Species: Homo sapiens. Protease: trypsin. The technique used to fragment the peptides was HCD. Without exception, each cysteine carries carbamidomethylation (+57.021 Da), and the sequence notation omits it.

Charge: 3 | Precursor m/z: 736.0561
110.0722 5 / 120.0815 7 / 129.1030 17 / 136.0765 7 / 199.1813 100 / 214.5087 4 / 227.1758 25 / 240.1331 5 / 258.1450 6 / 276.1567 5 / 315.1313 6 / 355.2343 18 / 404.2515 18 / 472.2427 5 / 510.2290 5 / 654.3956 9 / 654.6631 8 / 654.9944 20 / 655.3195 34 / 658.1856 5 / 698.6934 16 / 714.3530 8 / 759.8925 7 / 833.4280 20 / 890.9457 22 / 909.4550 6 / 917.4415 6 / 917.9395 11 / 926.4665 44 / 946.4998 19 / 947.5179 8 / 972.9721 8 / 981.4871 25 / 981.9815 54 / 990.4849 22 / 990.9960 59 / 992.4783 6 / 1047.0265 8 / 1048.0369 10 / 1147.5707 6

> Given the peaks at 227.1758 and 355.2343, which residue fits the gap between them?
Gap of 128.0585 observed, consistent with residue mass 128.0586 for glutamine (Q).

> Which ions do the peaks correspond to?
y2 +EK (276.16), y3 +K (404.25), y5 +HI (654.40), y7 +YE (946.50), y12²⁺ (759.89), y13²⁺ +F (833.43), y14²⁺ +D (890.95), y15²⁺ +A (926.47), y16²⁺ +Q (990.48), y17²⁺ +I (1047.03), b2 +II (227.18), b3 +Q (355.23), b10 (1147.57), y1-H2O (129.10), y2-H2O (258.15), y15-H2O²⁺ (917.44), y15-NH3²⁺ (917.94), y16-H2O²⁺ (981.49), y16-NH3²⁺ (981.98), a2 (199.18), internal QAD (315.13), internal KDDI (472.24), immonium H (110.07), immonium F (120.08), immonium Y (136.08)

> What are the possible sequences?
IIQADFTKDDIYEHIKEK [firm]

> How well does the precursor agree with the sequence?
The theoretical value, m/z 736.0512, yields a relative error of +6.7 ppm.

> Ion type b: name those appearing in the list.
b2, b3 and b10.

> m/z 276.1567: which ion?
m/z 276.1567, ion y2, the last 2 residues (EK), charge 1+.